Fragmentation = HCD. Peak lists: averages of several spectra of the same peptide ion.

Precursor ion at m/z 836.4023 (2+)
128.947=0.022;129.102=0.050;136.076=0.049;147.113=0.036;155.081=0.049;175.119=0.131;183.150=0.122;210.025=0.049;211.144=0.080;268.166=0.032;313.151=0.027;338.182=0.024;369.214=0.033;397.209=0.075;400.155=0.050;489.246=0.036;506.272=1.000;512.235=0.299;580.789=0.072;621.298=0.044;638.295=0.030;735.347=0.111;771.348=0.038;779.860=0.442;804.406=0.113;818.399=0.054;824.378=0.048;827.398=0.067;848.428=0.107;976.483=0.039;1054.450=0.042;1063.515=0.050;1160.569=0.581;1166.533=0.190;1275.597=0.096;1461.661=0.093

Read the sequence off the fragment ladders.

A neutral mass of 1670.790 Da follows from the precursor at m/z 836.4023 with charge 2+.

y series, C-terminal end first, starting from the mass of water plus a proton (19.018):
y1 175.119: +156.101 = R
y2 338.182: +163.063 = Y
y4 506.272: +168.090 = a gap that fits A + P (order open)
y5 621.298: +115.026 = D
y6 735.347: +114.049 = N
y7 848.428: +113.081 = L/I
y8 976.483: +128.055 = Q
y9 1063.515: +87.032 = S
y10 1160.569: +97.054 = P
y11 1275.597: +115.028 = D
y ion 1461.661: +186.064 = a gap that fits W, or A + D, or E + G (order open)
Spacing between the final y ion and MH+: 210.14 = a gap that fits L/I + P (order open)

b ladder, starting at 1.007 for a proton, read from the N-terminus:
b2 211.144: +210.137 = a gap that fits L/I + P (order open)
b3 268.166: +57.022 = G
b4 397.209: +129.043 = E
b5 512.235: +115.026 = D
b ion 824.378: +312.143 = residues not identified by this step
b ion 1166.533: +342.155 = residues not identified by this step

Together the steps give <210.137>GEDPSQLND<168.090>YR, with each open stretch written as its mass. Each L may be isoleucine.

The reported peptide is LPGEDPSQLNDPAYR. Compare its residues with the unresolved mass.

LP weighs 210.137, for the gap of 210.137.
PA weighs 168.090, for the gap of 168.090.
The whole peptide comes to 1670.790 Da, against 1670.790 measured.

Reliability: confident, 99%
Ion assignments: 175.119 (y1), 338.182 (y2), 506.272 (y4), 621.298 (y5), 735.347 (y6), 848.428 (y7), 976.483 (y8), 1063.515 (y9), 1160.569 (y10), 580.789 (y10 2+), 1275.597 (y11), 1461.661 (y13), 779.860 (y14 2+), 211.144 (b2), 268.166 (b3), 397.209 (b4), 512.235 (b5), 824.378 (b8), 1166.533 (b11), 489.246 (y4-NH3), 771.348 (y14-NH3 2+), 183.150 (a2), 369.214 (a4), 827.398 (p-H2O 2+), 155.081 (int PG), 313.151 (int PSQ), 136.076 (immonium Y)